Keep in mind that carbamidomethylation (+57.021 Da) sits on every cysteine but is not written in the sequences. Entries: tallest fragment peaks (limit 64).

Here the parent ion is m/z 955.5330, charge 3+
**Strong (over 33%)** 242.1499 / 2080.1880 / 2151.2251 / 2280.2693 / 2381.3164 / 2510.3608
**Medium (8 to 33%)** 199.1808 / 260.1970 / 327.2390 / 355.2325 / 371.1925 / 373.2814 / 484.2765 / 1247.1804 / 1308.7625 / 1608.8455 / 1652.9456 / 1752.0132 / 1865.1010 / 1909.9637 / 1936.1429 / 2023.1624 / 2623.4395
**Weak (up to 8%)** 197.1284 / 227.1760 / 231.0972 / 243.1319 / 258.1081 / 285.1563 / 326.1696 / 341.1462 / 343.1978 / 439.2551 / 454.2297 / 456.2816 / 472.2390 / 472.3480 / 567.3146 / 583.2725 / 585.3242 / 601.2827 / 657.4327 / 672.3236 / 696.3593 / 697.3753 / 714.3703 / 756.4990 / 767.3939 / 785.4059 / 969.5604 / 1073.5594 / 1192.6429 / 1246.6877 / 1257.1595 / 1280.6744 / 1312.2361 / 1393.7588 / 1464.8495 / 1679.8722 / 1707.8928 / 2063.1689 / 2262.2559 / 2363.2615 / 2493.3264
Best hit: GAIIETEAGSALVTSRPGQNGVVNAVLIK - 99%
Mods: none | Elemental formula: C124H214N36O41 | Monoisotopic mass: 2863.5767 Da | Explained intensity: 84% | Backbone bonds with an ion: 17 of 28 | Species: Nitrososphaera viennensis
Marked peaks: {"internal-II-28": 199.1808, "internal-II": 227.1760, "internal-ET": 231.0972, "b3": 242.1499, "internal-IE": 243.1319, "internal-EAG": 258.1081, "y2": 260.1970, "internal-VNA": 285.1563, "a4": 327.2390, "b4": 355.2325, "y3": 373.2814, "a5": 456.2816, "y4": 472.3480, "b5": 484.2765, "b6-18": 567.3146, "b6": 585.3242, "y6": 657.4327, "b7-18": 696.3593, "b7": 714.3703, "y7": 756.4990, "b8-18": 767.3939, "b8": 785.4059, "y25-18^2": 1246.6877, "y25-17^2": 1247.1804, "y13": 1308.7625, "y26^2": 1312.2361, "y16": 1652.9456, "y17": 1752.0132, "y18": 1865.1010, "y19": 1936.1429, "y20": 2023.1624, "y21-17": 2063.1689, "y21": 2080.1880, "y22": 2151.2251, "y23-18": 2262.2559, "y23": 2280.2693, "y24": 2381.3164, "y25-17": 2493.3264, "y25": 2510.3608, "y26": 2623.4395}

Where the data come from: This sample is of Nitrososphaera viennensis EN76 origin. Conditions of this sample: strain: EN76; material: cells; treatment: copper limitation (TETA chelator); time: 13 days; extract: TRIzol protein extract. Protease used: trypsin. The instrument was Q Exactive Plus. Peaks come from MaxQuant's processed lists, in which most multiply charged fragments are given as 1+.